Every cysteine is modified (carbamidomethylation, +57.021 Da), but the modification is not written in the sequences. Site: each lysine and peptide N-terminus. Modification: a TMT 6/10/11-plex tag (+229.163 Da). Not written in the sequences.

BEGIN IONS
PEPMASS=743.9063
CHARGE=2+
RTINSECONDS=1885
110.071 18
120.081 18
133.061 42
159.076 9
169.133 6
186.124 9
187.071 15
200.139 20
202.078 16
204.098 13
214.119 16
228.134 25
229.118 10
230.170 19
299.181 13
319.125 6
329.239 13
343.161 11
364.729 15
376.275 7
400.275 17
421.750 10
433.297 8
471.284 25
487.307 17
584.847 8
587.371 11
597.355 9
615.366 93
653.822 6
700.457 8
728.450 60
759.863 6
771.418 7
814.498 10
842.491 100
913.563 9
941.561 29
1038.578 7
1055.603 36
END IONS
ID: VASQLNVNIDAN, 99%
Elemental formula: C60[13C]4H108N17[15N]O22 | Theoretical neutral mass: 1485.7990 Da | Mass error: -0.6 ppm | Share of listed intensity explained: 79% | Cleavages seen: 11 of 11 | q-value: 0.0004 | Termini: one end was not made by the enzyme
Fragment annotation:
- 133.061: y1
- 159.076: internal AS
- 186.124: internal NV-CO
- 187.071: y2-NH3
- 200.139: internal LN-CO
- 204.098: y2
- 214.119: internal NV
- 228.134: internal LN
- 229.118: internal ID
- 230.170: whole tag
- 319.125: y3
- 329.239: b1
- 343.161: internal NID
- 400.275: b2
- 487.307: b3
- 587.371: a4
- 597.355: b4-H2O
- 615.366: b4
- 700.457: a5
- 728.450: b5
- 814.498: a6
- 842.491: b6
- 913.563: a7
- 941.561: b7
- 1038.578: b8-NH3
- 1055.603: b8

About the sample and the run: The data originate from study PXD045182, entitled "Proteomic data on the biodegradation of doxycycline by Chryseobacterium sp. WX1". The biological material was derived from Chryseobacterium sp. P567. Conditions of this sample: strain: WX1; material: cells; time: 24 h; medium: doxycycline degradation medium. The sample was digested using trypsin. Fragmentation by HCD; spectra measured on Orbitrap Exploris 480.